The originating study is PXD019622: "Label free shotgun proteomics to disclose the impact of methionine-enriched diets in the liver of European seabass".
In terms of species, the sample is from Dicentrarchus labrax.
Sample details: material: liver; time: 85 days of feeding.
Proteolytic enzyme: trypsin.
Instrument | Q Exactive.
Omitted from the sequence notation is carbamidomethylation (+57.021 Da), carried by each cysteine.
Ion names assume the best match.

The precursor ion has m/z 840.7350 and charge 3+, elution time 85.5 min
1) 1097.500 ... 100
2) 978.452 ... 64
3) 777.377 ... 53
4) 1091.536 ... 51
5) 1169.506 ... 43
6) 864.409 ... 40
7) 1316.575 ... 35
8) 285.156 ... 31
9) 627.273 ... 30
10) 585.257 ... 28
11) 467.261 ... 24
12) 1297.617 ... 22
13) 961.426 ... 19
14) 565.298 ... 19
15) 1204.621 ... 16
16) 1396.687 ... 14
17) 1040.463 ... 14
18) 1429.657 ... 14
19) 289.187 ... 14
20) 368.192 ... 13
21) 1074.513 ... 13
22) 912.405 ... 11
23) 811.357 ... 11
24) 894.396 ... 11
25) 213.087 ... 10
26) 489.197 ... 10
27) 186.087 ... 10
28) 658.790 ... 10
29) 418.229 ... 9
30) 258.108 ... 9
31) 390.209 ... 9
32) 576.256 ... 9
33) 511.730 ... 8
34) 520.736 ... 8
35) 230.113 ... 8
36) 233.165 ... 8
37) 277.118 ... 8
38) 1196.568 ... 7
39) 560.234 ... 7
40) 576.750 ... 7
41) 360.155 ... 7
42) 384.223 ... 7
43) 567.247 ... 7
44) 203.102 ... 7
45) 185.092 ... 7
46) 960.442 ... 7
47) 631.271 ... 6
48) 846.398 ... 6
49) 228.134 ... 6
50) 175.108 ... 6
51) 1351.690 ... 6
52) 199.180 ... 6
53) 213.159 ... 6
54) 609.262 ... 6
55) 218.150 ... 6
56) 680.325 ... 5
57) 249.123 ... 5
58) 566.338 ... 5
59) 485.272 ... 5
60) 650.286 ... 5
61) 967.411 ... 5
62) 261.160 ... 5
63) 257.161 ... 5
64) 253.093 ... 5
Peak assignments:
175.108: a2
185.092: b2-H2O
203.102: b2
213.087: int. DP
218.150: y2
228.134: int. IN
230.113: int. TQ
233.165: int. FI-CO
249.123: int. EF-CO
253.093: int. HD
258.108: int. QE
261.160: int. FI
277.118: int. EF
289.187: y3
360.155: int. PDF
418.229: y4
489.197: int. PDFE
511.730: b10-H2O^2+
520.736: b10^2+
560.234: int. PDFEA
565.298: y5
576.256: b11-H2O^2+
585.257: b11^2+
609.262: b6-H2O
627.273: b6
631.271: int. PDFEAA
658.790: b12^2+
680.325: y6
777.377: y7
811.357: b8
846.398: y8-H2O
864.409: y8
894.396: b9-H2O
912.405: b9
960.442: y9-H2O
961.426: y9-NH3
978.452: y9
1040.463: b10
1074.513: y10-NH3
1091.536: y10
1169.506: b11
1204.621: y11
1316.575: b12
1351.690: y12
1429.657: b13
Peptide call: TTATHDPSTQEFIINSPDFEAAK
Certainty: 0.99
Could also be: nothing close
Elemental formula: C110H166N28O40; Monoisotopic mass: 2519.1816 Da; Precursor error: +0.6 ppm; Share of listed intensity explained: 70%; Backbone bonds with an ion: 16 of 22; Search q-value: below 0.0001; Stretches of unproven order: A3-D6, P7-S8, A22-K23